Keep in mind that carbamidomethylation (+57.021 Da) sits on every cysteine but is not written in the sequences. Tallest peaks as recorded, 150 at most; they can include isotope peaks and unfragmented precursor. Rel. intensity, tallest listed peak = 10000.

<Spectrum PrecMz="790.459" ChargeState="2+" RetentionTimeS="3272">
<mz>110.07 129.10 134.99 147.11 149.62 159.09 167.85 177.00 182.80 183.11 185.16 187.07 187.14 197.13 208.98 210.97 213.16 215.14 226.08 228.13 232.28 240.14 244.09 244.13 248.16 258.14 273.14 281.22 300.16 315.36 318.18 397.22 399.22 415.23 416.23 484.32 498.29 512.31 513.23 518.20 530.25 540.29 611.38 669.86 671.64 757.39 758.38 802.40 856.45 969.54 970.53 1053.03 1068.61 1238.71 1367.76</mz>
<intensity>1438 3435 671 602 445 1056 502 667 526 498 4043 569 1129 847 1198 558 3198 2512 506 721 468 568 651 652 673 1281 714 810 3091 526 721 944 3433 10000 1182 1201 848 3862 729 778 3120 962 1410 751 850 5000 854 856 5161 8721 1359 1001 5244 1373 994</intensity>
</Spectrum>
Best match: LVEGLVLVNIDPNGK
Posterior probability: 99%
Formula: C71H122N18O22
Share of listed intensity explained: 70%
Bonds covered: 11 of 14
Source protein: Protein NDRG4 (NDRG4, Q9ULP0)
Measured neutral mass: 1578.903 Da
Labelled peaks: 129.10 y1-H2O, 147.11 y1, 185.16 a2, 187.07 internal-EG, 213.16 b2, 228.13 internal-NI, 300.16 internal-EGL, 318.18 y3, 397.22 y4-H2O, 399.22 b4, 415.23 y4, 416.23 y4 isotope, 512.31 b5, 513.23 y5-NH3, 530.25 y5, 611.38 b6, 757.39 y7, 856.45 y8, 969.54 y9, 1068.61 y10, 1238.71 y12, 1367.76 y13

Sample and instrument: The biological material was derived from Homo sapiens. Fragmentation: HCD.